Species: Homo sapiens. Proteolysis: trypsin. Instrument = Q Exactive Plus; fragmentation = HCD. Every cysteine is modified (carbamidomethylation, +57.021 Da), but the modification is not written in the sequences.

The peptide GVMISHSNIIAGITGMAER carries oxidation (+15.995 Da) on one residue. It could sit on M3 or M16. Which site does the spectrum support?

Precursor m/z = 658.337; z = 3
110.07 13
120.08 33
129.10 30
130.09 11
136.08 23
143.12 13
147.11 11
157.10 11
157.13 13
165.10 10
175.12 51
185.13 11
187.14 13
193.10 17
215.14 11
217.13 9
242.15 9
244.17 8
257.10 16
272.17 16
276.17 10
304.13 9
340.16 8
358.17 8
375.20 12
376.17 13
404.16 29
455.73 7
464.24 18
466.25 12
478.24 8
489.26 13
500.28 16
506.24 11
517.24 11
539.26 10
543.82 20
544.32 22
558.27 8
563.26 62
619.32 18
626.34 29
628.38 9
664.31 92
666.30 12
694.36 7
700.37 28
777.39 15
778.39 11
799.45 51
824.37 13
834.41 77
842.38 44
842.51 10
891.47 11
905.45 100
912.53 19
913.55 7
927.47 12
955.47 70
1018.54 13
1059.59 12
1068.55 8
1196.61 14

M3 accounts for y6 at 664.31, y9 at 905.45 and b9 at 955.47, which M16 cannot do. M3 is the site: GVM[Oxidation]ISHSNIIAGITGMAER.

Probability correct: 0.99
What each peak is:
175.12	y1
375.20	y3
506.24	y4
563.26	y5
664.31	y6
777.39	y7
834.41	y8
905.45	y9
1018.54	y10
157.10	b2
304.13	b3
842.38	b8
955.47	b9
478.24	b9++
1068.55	b10
1196.61	b12
358.17	y3-NH3
778.39	b8-CH4SO
824.37	b8-H2O
891.47	b9-CH4SO
129.10	a2
927.47	a9
157.13	internal IA-CO
185.13	internal IA
187.14	internal IT-CO
215.14	internal IT
242.15	internal IAG
110.07	imm(H)